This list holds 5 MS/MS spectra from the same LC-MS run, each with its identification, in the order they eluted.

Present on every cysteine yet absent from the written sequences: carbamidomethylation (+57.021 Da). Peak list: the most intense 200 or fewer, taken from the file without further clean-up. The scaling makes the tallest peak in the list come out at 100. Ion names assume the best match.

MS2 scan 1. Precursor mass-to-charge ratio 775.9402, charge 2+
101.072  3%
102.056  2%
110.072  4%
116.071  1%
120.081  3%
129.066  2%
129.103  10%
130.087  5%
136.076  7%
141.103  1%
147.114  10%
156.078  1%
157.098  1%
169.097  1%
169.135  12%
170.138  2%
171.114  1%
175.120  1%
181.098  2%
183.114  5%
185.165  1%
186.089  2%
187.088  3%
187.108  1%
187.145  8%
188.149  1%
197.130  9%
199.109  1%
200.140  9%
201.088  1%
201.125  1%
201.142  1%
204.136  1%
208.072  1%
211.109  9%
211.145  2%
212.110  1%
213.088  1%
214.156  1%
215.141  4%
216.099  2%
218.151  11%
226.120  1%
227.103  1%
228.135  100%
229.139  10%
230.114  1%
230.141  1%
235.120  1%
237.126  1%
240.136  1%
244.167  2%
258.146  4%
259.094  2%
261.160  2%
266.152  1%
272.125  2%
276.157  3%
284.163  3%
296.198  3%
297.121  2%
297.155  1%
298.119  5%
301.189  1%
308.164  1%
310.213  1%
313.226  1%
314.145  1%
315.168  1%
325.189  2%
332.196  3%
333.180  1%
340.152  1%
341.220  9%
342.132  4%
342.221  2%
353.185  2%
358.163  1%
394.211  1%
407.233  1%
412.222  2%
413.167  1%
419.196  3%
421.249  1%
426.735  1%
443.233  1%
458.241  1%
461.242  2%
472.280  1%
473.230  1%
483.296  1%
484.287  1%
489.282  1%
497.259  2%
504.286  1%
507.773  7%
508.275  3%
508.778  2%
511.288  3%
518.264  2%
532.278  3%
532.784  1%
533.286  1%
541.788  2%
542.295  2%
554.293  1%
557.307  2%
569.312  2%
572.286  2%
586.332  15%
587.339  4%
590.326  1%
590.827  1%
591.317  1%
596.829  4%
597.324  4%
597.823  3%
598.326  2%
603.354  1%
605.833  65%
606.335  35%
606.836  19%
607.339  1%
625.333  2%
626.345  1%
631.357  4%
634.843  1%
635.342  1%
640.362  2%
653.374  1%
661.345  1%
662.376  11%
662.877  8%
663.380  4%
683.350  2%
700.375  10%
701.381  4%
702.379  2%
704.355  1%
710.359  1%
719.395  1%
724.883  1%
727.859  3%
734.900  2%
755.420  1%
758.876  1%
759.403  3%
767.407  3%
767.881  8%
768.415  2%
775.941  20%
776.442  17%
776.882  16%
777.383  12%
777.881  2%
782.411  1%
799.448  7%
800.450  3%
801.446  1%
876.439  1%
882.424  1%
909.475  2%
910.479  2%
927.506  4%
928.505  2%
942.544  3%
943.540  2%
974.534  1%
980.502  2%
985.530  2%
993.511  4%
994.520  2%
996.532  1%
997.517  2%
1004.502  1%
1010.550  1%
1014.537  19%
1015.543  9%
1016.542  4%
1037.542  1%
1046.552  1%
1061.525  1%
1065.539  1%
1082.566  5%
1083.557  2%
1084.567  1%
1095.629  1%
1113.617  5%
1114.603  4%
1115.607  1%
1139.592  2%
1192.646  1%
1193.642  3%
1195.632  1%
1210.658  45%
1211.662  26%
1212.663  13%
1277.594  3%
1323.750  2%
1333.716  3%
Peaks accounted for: 147.114 y1 +K, 218.151 y2 +A, 333.180 y3 +D, 489.282 y4 +R, 586.332 y5 +P, 700.375 y6 +N, 799.448 y7 +V, 927.506 y8 +Q, 1014.537 y9 +S, 507.773 y9(2+), 1113.617 y10 +V, 557.307 y10(2+), 1210.658 y11 +P, 605.833 y11(2+), 1323.750 y12 +I, 662.376 y12(2+), 719.395 y13(2+) +N, 228.135 b2 +LN, 341.220 b3 +I, 129.103 y1-H2O, 130.087 y1-NH3, 201.125 y2-NH3, 315.168 y3-H2O, 569.312 y5-NH3, 683.350 y6-NH3, 910.479 y8-NH3, 996.532 y9-H2O, 997.517 y9-NH3, 1192.646 y11-H2O, 1193.642 y11-NH3, 596.829 y11-H2O(2+), 597.324 y11-NH3(2+), 653.374 y12-H2O(2+), 211.109 b2-NH3, 421.249 b4-NH3, 200.140 a2, 313.226 a3, 775.941 parent(2+), 169.097 int. VS-H2O, 169.135 int. PV-CO, 187.108 int. VS, 197.130 int. PV, 211.145 int. IP, 216.099 int. SQ, 266.152 int. PVS-H2O, 284.163 int. PVS, 310.213 int. IPV, 325.189 int. NIP, 412.222 int. PVSQ, 511.288 int. PVSQV, 625.333 int. PVSQVN, 101.072 immonium Q, 170.138 int. PV-CO+i, 201.142 a2+i, 212.110 b2-NH3+i, 229.139 b2+i, 230.141 b2+2i, 342.221 b3+i, 508.275 y9(2+)+i, 508.778 y9(2+)+2i, 587.339 y5+i, 597.823 y11-NH3(2+)+i, 598.326 y11-NH3(2+)+2i, 606.335 y11(2+)+i, 606.836 y11(2+)+2i, 607.339 y11(2+)+3i, 662.877 y12(2+)+i, 663.380 y12(2+)+2i, 701.381 y6+i, 702.379 y6+2i, 776.442 parent(2+)+i, 800.450 y7+i, 801.446 y7+2i, 928.505 y8+i, 1015.543 y9+i, 1016.542 y9+2i, 1211.662 y11+i, 1212.663 y11+2i
Proposed peptides: {"LNIPVSQVNPRDAK": 0.99}

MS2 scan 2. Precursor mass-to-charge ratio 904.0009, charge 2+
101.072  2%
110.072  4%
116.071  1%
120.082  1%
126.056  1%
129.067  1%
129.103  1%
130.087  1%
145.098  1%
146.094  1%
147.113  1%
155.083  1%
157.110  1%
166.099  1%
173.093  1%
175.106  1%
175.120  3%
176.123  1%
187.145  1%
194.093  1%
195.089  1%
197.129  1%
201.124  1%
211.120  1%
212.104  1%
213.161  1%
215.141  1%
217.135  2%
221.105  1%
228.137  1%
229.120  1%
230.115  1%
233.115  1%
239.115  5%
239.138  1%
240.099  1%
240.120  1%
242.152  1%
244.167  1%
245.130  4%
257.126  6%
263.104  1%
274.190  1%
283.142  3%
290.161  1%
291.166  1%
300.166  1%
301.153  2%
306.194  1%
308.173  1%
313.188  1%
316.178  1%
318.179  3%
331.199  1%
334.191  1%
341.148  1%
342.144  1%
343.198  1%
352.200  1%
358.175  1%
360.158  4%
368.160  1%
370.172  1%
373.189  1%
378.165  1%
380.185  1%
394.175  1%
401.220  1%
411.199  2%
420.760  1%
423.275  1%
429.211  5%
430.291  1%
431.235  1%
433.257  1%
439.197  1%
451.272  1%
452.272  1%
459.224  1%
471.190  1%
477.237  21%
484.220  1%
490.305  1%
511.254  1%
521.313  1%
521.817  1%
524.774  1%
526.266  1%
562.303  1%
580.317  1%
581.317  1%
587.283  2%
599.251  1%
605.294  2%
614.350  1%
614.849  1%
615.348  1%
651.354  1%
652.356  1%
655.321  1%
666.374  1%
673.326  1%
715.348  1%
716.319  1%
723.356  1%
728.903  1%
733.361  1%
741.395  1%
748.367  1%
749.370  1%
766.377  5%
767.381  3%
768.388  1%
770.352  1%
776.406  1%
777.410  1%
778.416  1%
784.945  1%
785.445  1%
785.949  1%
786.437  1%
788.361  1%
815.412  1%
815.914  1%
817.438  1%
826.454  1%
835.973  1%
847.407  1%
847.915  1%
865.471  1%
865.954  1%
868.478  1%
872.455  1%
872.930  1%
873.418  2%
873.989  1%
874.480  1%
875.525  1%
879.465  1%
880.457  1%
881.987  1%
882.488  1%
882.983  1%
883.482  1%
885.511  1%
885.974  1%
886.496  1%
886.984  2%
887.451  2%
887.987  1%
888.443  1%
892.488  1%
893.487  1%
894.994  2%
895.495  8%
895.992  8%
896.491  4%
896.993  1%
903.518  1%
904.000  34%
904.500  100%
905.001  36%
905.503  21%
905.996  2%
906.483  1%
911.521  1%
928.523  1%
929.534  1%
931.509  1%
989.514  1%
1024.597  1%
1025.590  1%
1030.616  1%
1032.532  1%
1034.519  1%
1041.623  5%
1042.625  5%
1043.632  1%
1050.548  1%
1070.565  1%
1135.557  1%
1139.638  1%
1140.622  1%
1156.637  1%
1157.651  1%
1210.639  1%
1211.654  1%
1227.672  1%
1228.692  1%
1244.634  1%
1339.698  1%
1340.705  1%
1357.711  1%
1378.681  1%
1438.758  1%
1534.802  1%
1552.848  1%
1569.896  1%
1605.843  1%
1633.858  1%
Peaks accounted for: 175.120 y1 +R, 274.190 y2 +V, 430.291 y3 +R, 928.523 y8, 1041.623 y9 +I, 521.313 y9(2+), 1156.637 y10 +D, 1227.672 y11 +A, 614.350 y11(2+), 784.945 y14(2+) +LVE, 239.115 b2 +HT, 352.200 b3 +L, 451.272 b4 +V, 580.317 b5 +E, 651.354 b6 +A, 766.377 b7 +D, 879.465 b8 +I, 157.110 y1-H2O, 741.395 y6-NH3, 911.521 y8-NH3, 1024.597 y9-NH3, 1139.638 y10-NH3, 1210.639 y11-NH3, 1339.698 y12-NH3, 1438.758 y13-NH3, 826.454 y15-H2O(2+), 221.105 b2-H2O, 334.191 b3-H2O, 433.257 b4-H2O, 562.303 b5-H2O, 748.367 b7-H2O, 431.235 b8-H2O(2+), 211.120 a2, 423.275 a4, 894.994 parent-H2O(2+), 895.495 parent-NH3(2+), 904.000 parent(2+), 313.188 int. IQA, 101.072 immonium Q, 110.072 immonium H, 176.123 y1+i, 240.120 b2+i, 452.272 b4+i, 521.817 y9(2+)+i, 581.317 b5+i, 614.849 y11(2+)+i, 615.348 y11(2+)+2i, 652.356 b6+i, 749.370 b7-H2O+i, 767.381 b7+i, 768.388 b7+2i, 785.445 y14(2+)+i, 785.949 y14(2+)+2i, 895.992 parent-NH3(2+)+i, 896.491 parent-NH3(2+)+2i, 896.993 parent-NH3(2+)+3i, 929.534 y8+i, 1042.625 y9+i, 1043.632 y9+2i, 1340.705 y12-NH3+i
Proposed peptides: {"HTLVEADIGIQAERVR": 0.99}

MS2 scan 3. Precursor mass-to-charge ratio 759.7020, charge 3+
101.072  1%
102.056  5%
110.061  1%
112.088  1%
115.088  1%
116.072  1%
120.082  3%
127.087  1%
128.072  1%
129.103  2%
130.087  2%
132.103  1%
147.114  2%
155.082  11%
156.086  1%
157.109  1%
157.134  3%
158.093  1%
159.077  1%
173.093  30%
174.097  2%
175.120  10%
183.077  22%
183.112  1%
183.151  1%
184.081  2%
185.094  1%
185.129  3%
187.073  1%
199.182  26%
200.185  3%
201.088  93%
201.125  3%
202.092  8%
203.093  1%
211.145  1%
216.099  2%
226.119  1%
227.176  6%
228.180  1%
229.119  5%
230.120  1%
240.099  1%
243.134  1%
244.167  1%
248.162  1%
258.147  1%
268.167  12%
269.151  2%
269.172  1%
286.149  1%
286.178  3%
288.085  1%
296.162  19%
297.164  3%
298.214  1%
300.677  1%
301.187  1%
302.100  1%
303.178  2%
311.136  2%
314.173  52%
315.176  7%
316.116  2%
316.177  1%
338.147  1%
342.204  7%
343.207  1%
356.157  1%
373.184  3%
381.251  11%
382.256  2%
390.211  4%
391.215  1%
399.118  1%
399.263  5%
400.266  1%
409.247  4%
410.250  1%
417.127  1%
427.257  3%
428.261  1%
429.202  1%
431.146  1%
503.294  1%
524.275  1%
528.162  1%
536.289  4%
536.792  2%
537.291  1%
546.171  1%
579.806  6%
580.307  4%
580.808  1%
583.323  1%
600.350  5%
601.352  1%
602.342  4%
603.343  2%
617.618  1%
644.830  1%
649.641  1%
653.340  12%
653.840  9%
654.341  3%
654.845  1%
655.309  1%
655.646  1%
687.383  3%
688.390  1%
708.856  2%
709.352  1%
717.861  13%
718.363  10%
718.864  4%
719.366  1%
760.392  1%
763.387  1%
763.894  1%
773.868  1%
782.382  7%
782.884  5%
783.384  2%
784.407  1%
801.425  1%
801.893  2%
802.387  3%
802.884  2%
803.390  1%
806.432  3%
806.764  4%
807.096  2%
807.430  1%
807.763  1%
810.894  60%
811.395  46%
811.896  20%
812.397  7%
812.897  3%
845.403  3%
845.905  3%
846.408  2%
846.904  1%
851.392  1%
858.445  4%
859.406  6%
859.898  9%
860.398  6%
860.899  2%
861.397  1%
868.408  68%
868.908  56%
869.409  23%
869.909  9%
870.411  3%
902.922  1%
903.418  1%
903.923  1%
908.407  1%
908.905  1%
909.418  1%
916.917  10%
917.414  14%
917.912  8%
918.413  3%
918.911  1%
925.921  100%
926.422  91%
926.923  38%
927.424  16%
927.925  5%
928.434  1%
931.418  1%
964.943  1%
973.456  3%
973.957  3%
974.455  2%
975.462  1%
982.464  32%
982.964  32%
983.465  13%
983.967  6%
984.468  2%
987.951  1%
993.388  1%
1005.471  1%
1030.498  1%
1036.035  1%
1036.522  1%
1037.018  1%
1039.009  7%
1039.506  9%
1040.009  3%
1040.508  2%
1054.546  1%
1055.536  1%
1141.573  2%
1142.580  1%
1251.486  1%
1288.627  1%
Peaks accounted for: 175.120 y1 +R, 303.178 y2 +Q, 390.211 y3 +S, 503.294 y4 +I, 600.350 y5 +P, 300.677 y5(2+), 687.383 y6 +S, 801.425 y7 +N, 858.445 y8 +G, 536.289 y10(2+) +GR, 579.806 y11(2+) +S, 653.340 y12(2+) +F, 717.861 y13(2+) +E, 782.382 y14(2+) +E, 810.894 y15(2+) +G, 868.408 y16(2+) +N[Deamidated], 925.921 y17(2+) +D, 982.464 y18(2+) +I, 655.309 y18(3+), 1039.009 y19(2+) +L, 201.088 b2 +EA, 314.173 b3 +L, 427.257 b4 +I, 157.109 y1-H2O, 158.093 y1-NH3, 286.149 y2-NH3, 373.184 y3-NH3, 583.323 y5-NH3, 1054.546 y10-NH3, 1141.573 y11-NH3, 644.830 y12-NH3(2+), 708.856 y13-H2O(2+), 773.868 y14-NH3(2+), 801.893 y15-H2O(2+), 802.387 y15-NH3(2+), 859.406 y16-H2O(2+), 859.898 y16-NH3(2+), 916.917 y17-H2O(2+), 917.414 y17-NH3(2+), 973.456 y18-H2O(2+), 1030.498 y19-NH3(2+), 183.077 b2-H2O, 296.162 b3-H2O, 409.247 b4-H2O, 524.275 b5-H2O, 102.056 a1, 173.093 a2, 286.178 a3, 399.263 a4, 157.134 int. AL-CO, 159.077 int. GE-CO, 183.112 int. IS-H2O, 183.151 int. PI-CO, 185.094 int. SP, 185.129 int. AL, 187.073 int. GE, 199.182 int. LI-CO, 201.125 int. IS, 211.145 int. PI, 216.099 int. SQ, 227.176 int. LI, 229.119 int. ID, 288.085 int. DN[Deamidated]G, 298.214 int. ALI, 302.100 int. N[Deamidated]GE, 316.116 int. GEE, 342.204 int. LID, 356.157 int. GNSP, 417.127 int. DN[Deamidated]GE, 431.146 int. N[Deamidated]GEE, 101.072 immonium Q, 112.088 immonium R-NH3, 120.082 immonium F, 174.097 a2+i, 184.081 b2-H2O+i, 200.185 int. LI-CO+i, 202.092 b2+i, 203.093 b2+2i, 228.180 int. LI+i, 230.120 int. ID+i, 297.164 b3-H2O+i, 315.176 b3+i, 316.177 b3+2i, 343.207 int. LID+i, 391.215 y3+i, 400.266 a4+i, 410.250 b4-H2O+i, 428.261 b4+i, 536.792 y10(2+)+i, 537.291 y10(2+)+2i, 580.307 y11(2+)+i, 580.808 y11(2+)+2i, 601.352 y5+i, 653.840 y12(2+)+i, 654.341 y12(2+)+2i, 654.845 y12(2+)+3i, 655.646 y18(3+)+i, 688.390 y6+i, 709.352 y13-H2O(2+)+i, 718.363 y13(2+)+i, 718.864 y13(2+)+2i, 719.366 y13(2+)+3i, 782.884 y14(2+)+i, 783.384 y14(2+)+2i, 802.884 y15-NH3(2+)+i, 803.390 y15-NH3(2+)+2i, 811.395 y15(2+)+i, 811.896 y15(2+)+2i, 812.397 y15(2+)+3i, 860.398 y16-NH3(2+)+i, 860.899 y16-NH3(2+)+2i, 861.397 y16-NH3(2+)+3i, 868.908 y16(2+)+i, 869.409 y16(2+)+2i, 869.909 y16(2+)+3i, 917.912 y17-NH3(2+)+i, 918.413 y17-NH3(2+)+2i, 918.911 y17-NH3(2+)+3i, 926.422 y17(2+)+i, 926.923 y17(2+)+2i, 927.424 y17(2+)+3i, 973.957 y18-H2O(2+)+i, 974.455 y18-H2O(2+)+2i, 982.964 y18(2+)+i, 983.465 y18(2+)+2i, 983.967 y18(2+)+3i, 1039.506 y19(2+)+i, 1040.009 y19(2+)+2i, 1040.508 y19(2+)+3i, 1142.580 y11-NH3+i
Proposed peptides: {"EALIDN[Deamidated]GEEFSGRGNSPISQR": 0.99}

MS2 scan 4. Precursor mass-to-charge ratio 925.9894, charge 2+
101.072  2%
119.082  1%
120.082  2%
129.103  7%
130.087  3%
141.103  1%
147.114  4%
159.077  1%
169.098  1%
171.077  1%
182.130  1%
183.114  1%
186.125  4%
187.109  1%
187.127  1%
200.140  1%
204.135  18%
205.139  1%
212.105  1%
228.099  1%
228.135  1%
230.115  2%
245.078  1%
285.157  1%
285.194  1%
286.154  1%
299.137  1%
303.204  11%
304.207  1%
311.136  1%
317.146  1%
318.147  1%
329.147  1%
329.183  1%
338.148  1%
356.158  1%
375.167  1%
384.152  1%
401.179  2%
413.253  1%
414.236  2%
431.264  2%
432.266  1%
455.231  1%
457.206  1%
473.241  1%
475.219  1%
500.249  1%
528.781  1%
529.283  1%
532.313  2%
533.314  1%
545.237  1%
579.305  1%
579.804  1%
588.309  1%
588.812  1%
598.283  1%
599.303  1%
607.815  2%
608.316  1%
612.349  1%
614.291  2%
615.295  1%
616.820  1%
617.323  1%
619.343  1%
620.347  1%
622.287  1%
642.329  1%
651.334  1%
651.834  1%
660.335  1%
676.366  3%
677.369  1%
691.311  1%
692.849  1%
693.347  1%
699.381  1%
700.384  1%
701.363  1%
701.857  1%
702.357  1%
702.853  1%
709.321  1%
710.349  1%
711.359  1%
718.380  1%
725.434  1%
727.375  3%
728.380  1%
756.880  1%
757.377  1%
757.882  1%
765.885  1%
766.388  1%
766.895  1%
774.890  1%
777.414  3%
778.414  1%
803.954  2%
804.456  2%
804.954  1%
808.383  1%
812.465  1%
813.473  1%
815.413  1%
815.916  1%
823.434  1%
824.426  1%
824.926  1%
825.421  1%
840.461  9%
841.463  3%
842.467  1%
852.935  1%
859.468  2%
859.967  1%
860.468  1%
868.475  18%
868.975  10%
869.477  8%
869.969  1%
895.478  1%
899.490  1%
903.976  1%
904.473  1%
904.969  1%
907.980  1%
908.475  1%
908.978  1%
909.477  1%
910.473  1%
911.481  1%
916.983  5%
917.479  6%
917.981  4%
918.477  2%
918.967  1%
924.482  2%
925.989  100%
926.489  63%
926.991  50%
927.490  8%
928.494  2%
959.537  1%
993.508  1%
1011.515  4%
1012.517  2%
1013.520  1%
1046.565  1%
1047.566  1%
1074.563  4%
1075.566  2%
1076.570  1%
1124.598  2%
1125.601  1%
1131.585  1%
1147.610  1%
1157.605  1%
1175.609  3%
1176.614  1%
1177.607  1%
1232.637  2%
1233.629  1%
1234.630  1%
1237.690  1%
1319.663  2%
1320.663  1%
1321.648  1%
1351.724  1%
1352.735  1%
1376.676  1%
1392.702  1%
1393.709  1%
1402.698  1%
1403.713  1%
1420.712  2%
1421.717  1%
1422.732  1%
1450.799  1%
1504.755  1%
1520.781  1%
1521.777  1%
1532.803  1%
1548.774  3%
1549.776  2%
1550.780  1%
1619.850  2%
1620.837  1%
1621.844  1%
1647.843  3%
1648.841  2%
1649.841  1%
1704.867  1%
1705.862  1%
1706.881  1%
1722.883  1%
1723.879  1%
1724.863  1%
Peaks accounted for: 147.114 y1 +K, 204.135 y2 +G, 303.204 y3 +V, 431.264 y4 +Q, 532.313 y5 +T, 619.343 y6 +S, 676.366 y7 +G, 777.414 y8 +T, 1011.515 y10 +SF, 1124.598 y11 +L, 1237.690 y12 +L, 1351.724 y13 +N, 1450.799 y14 +V, 803.954 y15(2+) +R, 868.475 y16(2+) +E, 245.078 b2 +DE, 401.179 b3 +R, 500.249 b4 +V, 614.291 b5 +N, 727.375 b6 +L, 840.461 b7 +L, 1074.563 b9 +SF, 1175.609 b10 +T, 588.309 b10(2+), 1232.637 b11 +G, 616.820 b11(2+), 1319.663 b12 +S, 660.335 b12(2+), 1420.712 b13 +T, 1548.774 b14 +Q, 774.890 b14(2+), 1647.843 b15 +V, 824.426 b15(2+), 1704.867 b16 +G, 852.935 b16(2+), 129.103 y1-H2O, 130.087 y1-NH3, 186.125 y2-H2O, 187.109 y2-NH3, 285.194 y3-H2O, 413.253 y4-H2O, 414.236 y4-NH3, 993.508 y10-H2O, 859.468 y16-H2O(2+), 384.152 b3-NH3, 710.349 b6-NH3, 823.434 b7-NH3, 528.781 b9-H2O(2+), 1157.605 b10-H2O, 579.305 b10-H2O(2+), 607.815 b11-H2O(2+), 651.334 b12-H2O(2+), 1402.698 b13-H2O, 701.857 b13-H2O(2+), 765.885 b14-H2O(2+), 815.413 b15-H2O(2+), 699.381 a6, 812.465 a7, 1046.565 a9, 1147.610 a10, 1520.781 a14, 1619.850 a15, 916.983 parent-H2O(2+), 917.479 parent-NH3(2+), 925.989 parent(2+), 159.077 int. TG, 200.140 int. NL-CO, 212.105 int. TQ-H2O, 228.135 int. NL, 230.115 int. TQ, 285.157 int. QVG, 286.154 int. ER, 299.137 int. STQ-H2O, 317.146 int. STQ, 329.183 int. TQV, 101.072 immonium Q, 120.082 immonium F, 187.127 y2-H2O+i, 205.139 y2+i, 304.207 y3+i, 432.266 y4+i, 529.283 b9-H2O(2+)+i, 533.314 y5+i, 579.804 b10-H2O(2+)+i, 588.812 b10(2+)+i, 608.316 b11-H2O(2+)+i, 615.295 b5+i, 617.323 b11(2+)+i, 620.347 y6+i, 651.834 b12-H2O(2+)+i, 677.369 y7+i, 700.384 a6+i, 702.357 b13-H2O(2+)+i, 702.853 b13-H2O(2+)+2i, 711.359 b6-NH3+i, 728.380 b6+i, 766.388 b14-H2O(2+)+i, 766.895 b14-H2O(2+)+2i, 778.414 y8+i, 804.456 y15(2+)+i, 804.954 y15(2+)+2i, 813.473 a7+i, 815.916 b15-H2O(2+)+i, 824.926 b15(2+)+i, 825.421 b15(2+)+2i, 841.463 b7+i, 842.467 b7+2i, 859.967 y16-H2O(2+)+i, 860.468 y16-H2O(2+)+2i, 868.975 y16(2+)+i, 869.477 y16(2+)+2i, 917.981 parent-NH3(2+)+i, 918.477 parent-NH3(2+)+2i, 926.489 parent(2+)+i, 926.991 parent(2+)+2i, 927.490 parent(2+)+3i, 1012.517 y10+i, 1013.520 y10+2i, 1047.566 a9+i, 1075.566 b9+i, 1076.570 b9+2i, 1125.601 y11+i, 1176.614 b10+i, 1320.663 b12+i, 1352.735 y13+i, 1403.713 b13-H2O+i, 1421.717 b13+i, 1422.732 b13+2i, 1521.777 a14+i, 1549.776 b14+i, 1550.780 b14+2i, 1648.841 b15+i, 1649.841 b15+2i, 1705.862 b16+i
Proposed peptides: {"DERVNLLSFTGSTQVGK": 0.99}

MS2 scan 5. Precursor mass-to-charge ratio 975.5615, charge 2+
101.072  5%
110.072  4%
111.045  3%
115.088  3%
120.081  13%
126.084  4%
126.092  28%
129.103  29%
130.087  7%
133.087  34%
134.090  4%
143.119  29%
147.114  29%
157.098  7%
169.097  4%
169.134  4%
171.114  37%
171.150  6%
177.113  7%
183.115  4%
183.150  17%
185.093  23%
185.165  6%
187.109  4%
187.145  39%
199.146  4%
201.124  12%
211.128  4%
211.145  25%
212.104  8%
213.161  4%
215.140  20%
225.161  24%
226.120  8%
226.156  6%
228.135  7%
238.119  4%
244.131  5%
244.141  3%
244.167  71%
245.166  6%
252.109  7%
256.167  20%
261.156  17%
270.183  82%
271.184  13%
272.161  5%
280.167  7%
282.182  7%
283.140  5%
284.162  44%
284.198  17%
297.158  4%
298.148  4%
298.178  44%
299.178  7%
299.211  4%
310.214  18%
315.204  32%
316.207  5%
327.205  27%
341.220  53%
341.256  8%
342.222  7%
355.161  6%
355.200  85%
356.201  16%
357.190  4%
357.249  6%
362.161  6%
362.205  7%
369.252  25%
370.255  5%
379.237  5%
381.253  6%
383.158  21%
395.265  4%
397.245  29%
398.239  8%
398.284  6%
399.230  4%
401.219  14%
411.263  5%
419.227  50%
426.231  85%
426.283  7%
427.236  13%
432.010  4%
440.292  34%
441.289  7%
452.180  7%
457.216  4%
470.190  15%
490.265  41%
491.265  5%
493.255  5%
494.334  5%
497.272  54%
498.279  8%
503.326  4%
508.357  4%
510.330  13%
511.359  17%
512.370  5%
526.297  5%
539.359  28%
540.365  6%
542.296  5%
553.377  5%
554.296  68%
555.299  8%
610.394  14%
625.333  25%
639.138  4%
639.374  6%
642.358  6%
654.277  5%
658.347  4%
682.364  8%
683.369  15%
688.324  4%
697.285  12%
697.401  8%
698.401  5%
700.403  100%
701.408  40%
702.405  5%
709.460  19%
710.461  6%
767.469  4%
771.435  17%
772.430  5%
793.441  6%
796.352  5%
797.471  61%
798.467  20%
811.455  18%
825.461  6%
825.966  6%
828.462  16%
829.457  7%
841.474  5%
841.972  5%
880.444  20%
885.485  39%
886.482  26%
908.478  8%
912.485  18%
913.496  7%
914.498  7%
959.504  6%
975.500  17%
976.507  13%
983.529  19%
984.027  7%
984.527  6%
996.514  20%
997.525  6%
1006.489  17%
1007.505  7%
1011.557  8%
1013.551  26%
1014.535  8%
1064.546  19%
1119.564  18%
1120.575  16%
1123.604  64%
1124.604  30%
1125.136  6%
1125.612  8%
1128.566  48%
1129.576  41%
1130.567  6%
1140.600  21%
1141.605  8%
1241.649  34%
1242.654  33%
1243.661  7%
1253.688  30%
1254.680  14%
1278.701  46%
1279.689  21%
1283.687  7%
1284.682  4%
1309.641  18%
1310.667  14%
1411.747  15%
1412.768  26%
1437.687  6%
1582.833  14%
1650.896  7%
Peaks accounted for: 147.114 y1 +K, 261.156 y2 +N, 362.205 y3 +T, 419.227 y4 +G, 490.265 y5 +A, 700.403 y7 +PL, 771.435 y8 +A, 828.462 y9 +G, 885.485 y10 +G, 1013.551 y11 +Q, 1128.566 y12 +D, 1241.649 y13 +L, 1411.747 y14 +K[Acetyl], 171.114 b2 +GI, 270.183 b3 +V, 369.252 b4 +V, 539.359 b6 +GI, 709.460 b7 +K[Acetyl], 129.103 y1-H2O, 130.087 y1-NH3, 244.131 y2-NH3, 401.219 y4-H2O, 683.369 y7-NH3, 996.514 y11-NH3, 143.119 a2, 341.256 a4, 226.120 int. GAP, 256.167 int. VVG, 282.182 int. APL, 283.140 int. GGAP, 341.220 int. GIK[Acetyl], 440.292 int. VGIK[Acetyl], 554.296 int. PLAGTN, 101.072 immonium Q, 126.092 immonium K(ac)-NH3, 271.184 b3+i, 342.222 int. GIK[Acetyl]+i, 370.255 b4+i, 491.265 y5+i, 540.365 b6+i, 555.299 int. PLAGTN+i, 701.408 y7+i, 702.405 y7+2i, 710.461 b7+i, 886.482 y10+i, 997.525 y11-NH3+i, 1129.576 y12+i, 1242.654 y13+i, 1243.661 y13+2i
Proposed peptides: {"GIVVGIK[Acetyl]LDQGGAPLAGTNK": 0.99}

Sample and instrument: The sample under study is from Homo sapiens. The proteins had been digested by trypsin. Fragmentation was done with HCD.